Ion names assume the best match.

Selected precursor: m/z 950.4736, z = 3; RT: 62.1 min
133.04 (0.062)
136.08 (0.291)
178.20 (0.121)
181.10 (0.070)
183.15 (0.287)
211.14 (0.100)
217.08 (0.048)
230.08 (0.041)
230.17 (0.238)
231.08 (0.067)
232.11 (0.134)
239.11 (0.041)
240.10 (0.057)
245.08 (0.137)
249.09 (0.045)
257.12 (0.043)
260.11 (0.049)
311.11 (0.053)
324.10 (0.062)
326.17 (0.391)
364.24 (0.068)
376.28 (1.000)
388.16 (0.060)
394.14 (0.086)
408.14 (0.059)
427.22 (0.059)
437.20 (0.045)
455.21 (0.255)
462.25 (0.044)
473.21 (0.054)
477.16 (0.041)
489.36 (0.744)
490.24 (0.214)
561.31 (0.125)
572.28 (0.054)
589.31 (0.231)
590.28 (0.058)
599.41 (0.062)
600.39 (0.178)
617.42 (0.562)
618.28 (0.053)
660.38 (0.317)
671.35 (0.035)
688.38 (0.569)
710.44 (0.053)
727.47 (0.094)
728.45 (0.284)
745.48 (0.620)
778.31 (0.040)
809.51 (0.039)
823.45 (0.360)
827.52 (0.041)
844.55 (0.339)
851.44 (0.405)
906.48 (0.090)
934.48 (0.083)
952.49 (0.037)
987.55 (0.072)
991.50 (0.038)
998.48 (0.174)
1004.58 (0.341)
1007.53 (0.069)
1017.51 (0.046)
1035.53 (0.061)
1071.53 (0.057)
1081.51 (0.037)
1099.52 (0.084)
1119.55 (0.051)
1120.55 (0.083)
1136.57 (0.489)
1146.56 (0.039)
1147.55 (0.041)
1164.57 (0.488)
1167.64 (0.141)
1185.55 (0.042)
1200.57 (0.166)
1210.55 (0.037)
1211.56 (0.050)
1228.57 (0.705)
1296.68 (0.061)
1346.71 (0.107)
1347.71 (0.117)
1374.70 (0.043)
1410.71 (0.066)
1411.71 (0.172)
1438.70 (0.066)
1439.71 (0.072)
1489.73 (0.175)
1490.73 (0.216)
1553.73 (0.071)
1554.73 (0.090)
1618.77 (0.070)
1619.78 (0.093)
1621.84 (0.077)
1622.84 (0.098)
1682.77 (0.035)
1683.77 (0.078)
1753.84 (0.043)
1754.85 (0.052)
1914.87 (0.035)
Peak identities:
y1 +K(+229.16) 376.28
y2 +L 489.36
y3 +Q 617.42
y4 +Q 745.48
y5 +V 844.55
y6 +C(+57.02) 1004.58
y7 +Y 1167.64
y8 +E 1296.68
y9 +D 1411.71
y11 +PI 1621.84
y15++ 1081.51
b4 490.24
b5 +V 589.31
b6 +V 688.38
b7 +Y 851.44
b8 +M(+15.99) 998.48
b9 +T 1099.52
b10 +E 1228.57
b12 +PI 1438.70
b13 +D 1553.73
b14 +E 1682.77
y3-H2O 599.41
y3-NH3 600.39
y4-H2O 727.47
y4-NH3 728.45
y5-NH3 827.52
y6-NH3 987.55
b4-NH3 473.21
b5-NH3 572.28
b6-NH3 671.35
b8-CH4SO 934.48
b9-CH4SO 1035.53
b10-CH4SO 1164.57
b10-H2O 1210.55
b12-CH4SO 1374.70
b13-CH4SO 1489.73
b14-CH4SO 1618.77
a4 462.25
a5 561.31
a6 660.38
a7 823.45
a9 1071.53
a10 1200.57
a12 1410.71
int. PI-CO 183.15
int. PI 211.14
int. DE-CO 217.08
int. M(+15.99)T-H2O 231.08
int. C(+57.02)V-CO 232.11
int. DE 245.08
int. M(+15.99)T 249.09
int. QQ 257.12
int. C(+57.02)V 260.11
int. YM(+15.99) 311.11
int. YC(+57.02) 324.10
int. PID 326.17
int. C(+57.02)VQ 388.16
int. DEY 408.14
int. EPID 455.21
int. PIDEY 618.28
int. PIDEYC(+57.02) 778.31
Imm-C(cam) 133.04
Imm-Y 136.08
tag ion 230.17
b10-H2O isotope 1211.56
b12 isotope 1439.71
b13-CH4SO isotope 1490.73
b13 isotope 1554.73
b14-CH4SO isotope 1619.78
y11 isotope 1622.84
Hits:
#1 RGFEVVYM(+15.99)TEPIDEYC(+57.02)VQQLK(+229.16) [99%]
Mods: oxidation on M8, carbamidomethylation on C16 and a TMT 6/10/11-plex tag on K21; Elemental formula: C124[13C]4H198N29[15N]O39S2; Calculated mass: 2848.3978 Da; Mass error: +0.4 ppm; Bonds covered: 16 of 20; Source protein: Heat shock protein HSP 90-beta (Hsp90ab1, P11499); Position in protein: 506-526; Species: Mus musculus; Order not fixed by the main ion series: R1-E4, P11-I12

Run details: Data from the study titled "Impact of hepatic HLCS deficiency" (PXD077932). Organism of origin: Mus musculus. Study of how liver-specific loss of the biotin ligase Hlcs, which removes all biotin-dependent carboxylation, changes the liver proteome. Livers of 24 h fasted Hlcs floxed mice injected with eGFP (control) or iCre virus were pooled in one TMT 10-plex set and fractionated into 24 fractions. Experimental condition: run type: fraction series; material: liver; genotype: Hlcs floxed; time: 24 h fasted; tmt mix: eGFP-injected control and iCre-injected Hlcs liver knockout; fraction: 17. Cleaved with trypsin. MS/MS on Orbitrap Fusion Lumos, fragmentation by HCD.